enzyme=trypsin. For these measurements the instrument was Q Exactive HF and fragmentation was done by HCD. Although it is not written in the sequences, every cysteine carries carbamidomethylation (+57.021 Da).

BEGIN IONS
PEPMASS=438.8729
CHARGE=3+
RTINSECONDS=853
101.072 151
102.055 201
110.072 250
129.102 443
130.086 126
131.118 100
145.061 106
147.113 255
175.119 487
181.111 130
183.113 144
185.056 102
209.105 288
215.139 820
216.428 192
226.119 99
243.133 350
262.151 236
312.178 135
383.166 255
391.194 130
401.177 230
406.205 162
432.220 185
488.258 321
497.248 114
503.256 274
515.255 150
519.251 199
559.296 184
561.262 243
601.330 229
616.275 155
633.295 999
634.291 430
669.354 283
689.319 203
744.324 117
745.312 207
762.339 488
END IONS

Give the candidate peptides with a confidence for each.
ERDPQQEQER, 99%

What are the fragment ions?
101.07: immonium Q
102.06: a1
175.12: y1
383.17: b3-H2O
401.18: b3
432.22: y3
561.26: y4
689.32: y5

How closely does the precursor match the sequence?
The theoretical m/z is 438.8726, which gives an error of +0.7 ppm.

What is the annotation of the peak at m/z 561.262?
It is y4 at m/z 561.262: the last 4 residues (EQER), charge 1+.

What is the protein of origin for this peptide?
Tether containing UBX domain for GLUT4 (ASPSCR1, Q9BZE9), residues 300 to 309.

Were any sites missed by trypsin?
1 missed, following R2.